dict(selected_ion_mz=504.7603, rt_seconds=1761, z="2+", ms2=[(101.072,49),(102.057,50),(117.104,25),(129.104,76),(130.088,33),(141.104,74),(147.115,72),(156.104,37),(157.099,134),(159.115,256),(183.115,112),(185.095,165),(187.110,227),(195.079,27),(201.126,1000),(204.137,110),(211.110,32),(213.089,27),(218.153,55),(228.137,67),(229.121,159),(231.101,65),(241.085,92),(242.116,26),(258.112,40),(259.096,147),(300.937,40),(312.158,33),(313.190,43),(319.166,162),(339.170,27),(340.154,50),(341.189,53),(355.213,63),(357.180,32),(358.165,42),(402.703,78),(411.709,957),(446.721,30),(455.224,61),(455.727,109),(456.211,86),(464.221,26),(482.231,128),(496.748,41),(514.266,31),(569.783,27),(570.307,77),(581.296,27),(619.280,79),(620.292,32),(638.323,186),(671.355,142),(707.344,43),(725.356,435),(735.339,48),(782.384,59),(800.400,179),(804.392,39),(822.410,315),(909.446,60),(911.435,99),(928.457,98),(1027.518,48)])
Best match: VSPSGVYN[Deamidated]GK (0.99)
Modifications: deamidation on N8 | Formula: C44H69N11O16 | Monoisotopic mass: 1007.4924 Da | Precursor mass error: +13.5 ppm | Bonds covered: 9 of 9 | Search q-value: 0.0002 | Organism: Leuconostoc gelidum | Measured neutral mass: 1007.506 Da | Order not fixed by the main ion series: none
Explained peaks: 411.709 is y8++, 725.356 is y7+, 822.410 is y8+, 159.115 is a2+, 187.110 is b2+, 638.323 is y6+, 185.095 is internal SP, 319.166 is y3+, 157.099 is internal GV, 482.231 is y4+, 204.137 is y2+, 619.280 is internal PSGVYN[Deamidated], 402.703 is y8-H2O++, 129.104 is y1-H2O+, 147.115 is y1+, 455.224 is y9++, 909.446 is y9+, 341.189 is internal PSGV, 707.344 is y7-H2O+, 804.392 is y8-H2O+, 130.088 is y1-NH3+, 581.296 is y5+, 464.221 is y4-H2O+, 242.116 is internal PSG

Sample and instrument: Conditions of this sample: material: bacterial cells; medium: meat simulation medium; time: exponential growth phase. enzyme=trypsin. Mass spectrometer Q Exactive HF-X, fragmentation HCD.